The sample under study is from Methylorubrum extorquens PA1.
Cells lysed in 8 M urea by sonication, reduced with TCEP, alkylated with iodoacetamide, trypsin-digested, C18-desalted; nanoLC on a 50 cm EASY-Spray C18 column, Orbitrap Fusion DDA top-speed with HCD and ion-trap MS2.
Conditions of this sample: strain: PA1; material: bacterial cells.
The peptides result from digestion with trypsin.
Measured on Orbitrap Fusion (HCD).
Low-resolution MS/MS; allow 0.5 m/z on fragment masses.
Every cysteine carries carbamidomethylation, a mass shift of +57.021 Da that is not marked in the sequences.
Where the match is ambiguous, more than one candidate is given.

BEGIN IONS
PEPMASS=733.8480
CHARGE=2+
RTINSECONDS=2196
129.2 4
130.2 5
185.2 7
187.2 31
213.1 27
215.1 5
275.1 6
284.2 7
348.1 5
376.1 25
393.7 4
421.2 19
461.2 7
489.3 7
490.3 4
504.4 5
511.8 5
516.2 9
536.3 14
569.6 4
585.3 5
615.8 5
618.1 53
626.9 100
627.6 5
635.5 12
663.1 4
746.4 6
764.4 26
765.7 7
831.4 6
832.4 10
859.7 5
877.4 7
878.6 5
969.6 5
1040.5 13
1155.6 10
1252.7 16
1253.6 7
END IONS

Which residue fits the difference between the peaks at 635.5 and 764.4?
The match is glutamate (E): gap 128.9, residue mass 129.0.

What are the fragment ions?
{"y3 +HHK": 421.2, "y4 +D": 536.3, "y5 +V": 635.5, "y6 +E": 764.4, "y7 +I": 877.4, "y8 +Y": 1040.5, "y9 +D": 1155.6, "y10 +P": 1252.7, "y10++": 626.9, "b2 +DV": 215.1, "b7": 832.4, "y1-H2O": 129.2, "y1-NH3": 130.2, "y6-H2O": 746.4, "y8-H2O++": 511.8, "y10-H2O++": 618.1, "a2": 187.2, "y7 isotope": 878.6, "y10 isotope": 1253.6}

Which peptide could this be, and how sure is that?
#1 DVPDYIEVDHHK [very high]

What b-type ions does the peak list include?
b2 and b7.